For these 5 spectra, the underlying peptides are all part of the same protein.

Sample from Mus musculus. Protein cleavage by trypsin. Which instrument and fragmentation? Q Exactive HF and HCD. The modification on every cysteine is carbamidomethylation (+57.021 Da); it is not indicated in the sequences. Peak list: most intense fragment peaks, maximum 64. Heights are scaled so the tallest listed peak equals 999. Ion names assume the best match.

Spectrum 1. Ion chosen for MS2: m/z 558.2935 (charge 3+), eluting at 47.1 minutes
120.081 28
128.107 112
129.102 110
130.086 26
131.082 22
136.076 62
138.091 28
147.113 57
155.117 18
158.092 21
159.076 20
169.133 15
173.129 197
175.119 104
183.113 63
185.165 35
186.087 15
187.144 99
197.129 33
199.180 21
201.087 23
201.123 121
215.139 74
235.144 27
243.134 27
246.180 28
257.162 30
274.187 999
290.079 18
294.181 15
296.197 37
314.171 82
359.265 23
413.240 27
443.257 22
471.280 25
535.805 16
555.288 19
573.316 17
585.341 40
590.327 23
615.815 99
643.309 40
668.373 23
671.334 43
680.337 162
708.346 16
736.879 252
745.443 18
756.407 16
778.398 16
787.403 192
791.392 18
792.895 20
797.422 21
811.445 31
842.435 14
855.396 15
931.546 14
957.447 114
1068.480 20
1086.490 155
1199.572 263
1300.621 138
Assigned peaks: y1 175.119, y2 274.187, y8²⁺ 471.280, y9²⁺ 535.805, y10²⁺ 615.815, y11²⁺ 680.337, y12²⁺ 736.879, y13²⁺ 787.403, b2 201.123, y1-NH3 158.092, y2-NH3 257.162, y7-NH3 811.445, y11-H2O²⁺ 671.334, y13-H2O²⁺ 778.398, b2-H2O 183.113, b3-H2O 296.197, a2 173.129, int PV-CO 169.133, int TL-CO 187.144, int PV 197.129, int TL 215.139, int LE 243.134, int EC 290.079, int VDV 314.171
Putative IDs:
* VTLECELSRPVDVR [high]

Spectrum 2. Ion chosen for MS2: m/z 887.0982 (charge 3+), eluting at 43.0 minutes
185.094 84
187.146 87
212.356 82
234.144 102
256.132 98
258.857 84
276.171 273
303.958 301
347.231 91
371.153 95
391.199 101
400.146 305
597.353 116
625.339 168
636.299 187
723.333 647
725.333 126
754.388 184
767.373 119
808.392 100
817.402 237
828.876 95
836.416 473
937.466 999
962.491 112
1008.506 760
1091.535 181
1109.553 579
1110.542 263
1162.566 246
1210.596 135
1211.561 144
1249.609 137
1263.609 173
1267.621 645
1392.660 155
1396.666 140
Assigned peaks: y2 234.144, y3 347.231, y5 636.299, y6 723.333, y7 836.416, y8 937.466, y9 1008.506, y10 1109.553, y11 1210.596, y12 1267.621, y13 1396.666, b2 276.171, b3 391.199, b8 962.491, b9 1091.535, b10 1162.566, b11 1263.609, b12 1392.660, b13²⁺ 725.333, y12-H2O 1249.609, b15-H2O²⁺ 817.402
Putative IDs:
* FKDSLKNEEATEGTTATLSCELSK [high]

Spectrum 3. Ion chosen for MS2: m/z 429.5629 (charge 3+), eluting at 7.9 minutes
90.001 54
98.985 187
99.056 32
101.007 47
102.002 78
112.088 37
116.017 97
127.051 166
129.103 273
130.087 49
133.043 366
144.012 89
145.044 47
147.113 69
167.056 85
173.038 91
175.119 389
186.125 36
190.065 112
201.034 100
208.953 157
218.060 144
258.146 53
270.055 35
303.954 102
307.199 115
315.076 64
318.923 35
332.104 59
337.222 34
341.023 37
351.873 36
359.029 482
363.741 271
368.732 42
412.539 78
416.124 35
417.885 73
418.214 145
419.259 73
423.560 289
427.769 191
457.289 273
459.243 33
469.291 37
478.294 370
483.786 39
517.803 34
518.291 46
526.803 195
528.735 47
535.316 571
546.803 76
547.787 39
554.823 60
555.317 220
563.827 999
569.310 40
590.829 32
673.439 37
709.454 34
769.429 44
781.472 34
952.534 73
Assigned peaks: y1 175.119, y4 457.289, y5²⁺ 307.199, y6²⁺ 363.741, y7²⁺ 427.769, y8²⁺ 478.294, y9²⁺ 535.316, y10²⁺ 563.827, b2 218.060, b3 332.104, y6-NH3 709.454, y7-NH3²⁺ 419.259, y8-H2O²⁺ 469.291, y9-NH3²⁺ 526.803, y10-H2O²⁺ 554.823, y10-NH3²⁺ 555.317, b3-NH3 315.076, b4-NH3 416.124, a1 133.043, a2 190.065, precursor-H2O³⁺ 423.560, int GK 186.125, R-NH3 immonium 112.088
Putative IDs:
* CGNTQLRPGKR [high]

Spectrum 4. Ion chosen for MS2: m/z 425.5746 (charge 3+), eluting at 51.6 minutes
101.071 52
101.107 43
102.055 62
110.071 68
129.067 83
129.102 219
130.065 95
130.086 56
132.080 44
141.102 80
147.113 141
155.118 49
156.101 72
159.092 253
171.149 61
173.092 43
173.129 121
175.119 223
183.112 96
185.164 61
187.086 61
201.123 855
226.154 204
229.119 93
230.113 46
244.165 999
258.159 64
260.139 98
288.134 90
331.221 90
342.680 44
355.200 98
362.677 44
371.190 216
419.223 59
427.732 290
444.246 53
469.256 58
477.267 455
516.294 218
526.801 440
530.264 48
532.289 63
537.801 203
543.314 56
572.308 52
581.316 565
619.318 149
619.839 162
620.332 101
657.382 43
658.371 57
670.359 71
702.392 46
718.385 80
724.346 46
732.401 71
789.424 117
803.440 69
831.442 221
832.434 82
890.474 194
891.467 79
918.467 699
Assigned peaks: y1 147.113, y2 244.165, y4 444.246, y5 543.314, y9²⁺ 537.801, y10²⁺ 581.316, b2 201.123, b6 732.401, y1-H2O 129.102, y1-NH3 130.086, y2-H2O 226.154, y3-H2O 355.200, y10-H2O²⁺ 572.308, b2-H2O 183.112, a2 173.129, int FRLD 532.289, K immonium 101.107, E immonium 102.055
Putative IDs:
* LSFRLDVAEPK [high]

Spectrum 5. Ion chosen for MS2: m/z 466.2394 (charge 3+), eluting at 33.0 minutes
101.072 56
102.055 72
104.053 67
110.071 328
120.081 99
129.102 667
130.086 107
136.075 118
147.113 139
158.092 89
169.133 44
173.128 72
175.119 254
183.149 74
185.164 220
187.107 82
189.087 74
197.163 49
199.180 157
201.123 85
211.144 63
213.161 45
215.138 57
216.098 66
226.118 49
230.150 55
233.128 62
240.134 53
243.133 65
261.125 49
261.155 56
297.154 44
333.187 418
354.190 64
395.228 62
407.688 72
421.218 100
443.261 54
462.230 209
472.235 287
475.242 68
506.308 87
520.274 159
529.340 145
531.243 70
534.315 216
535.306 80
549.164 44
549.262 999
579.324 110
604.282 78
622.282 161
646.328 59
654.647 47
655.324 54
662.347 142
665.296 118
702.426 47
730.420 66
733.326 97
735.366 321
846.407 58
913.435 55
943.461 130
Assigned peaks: y1 175.119, y3 333.187, y4 462.230, y5 549.262, y6 662.347, b2 216.098, b5 622.282, b6 735.366, y1-NH3 158.092, y11-H2O²⁺ 646.328, int KYDL 520.274, Q immonium 101.072, E immonium 102.055, Y immonium 136.075
Putative IDs:
* SQKYDLLSEGTR [high]

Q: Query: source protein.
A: Obscurin (Obscn, A2AAJ9).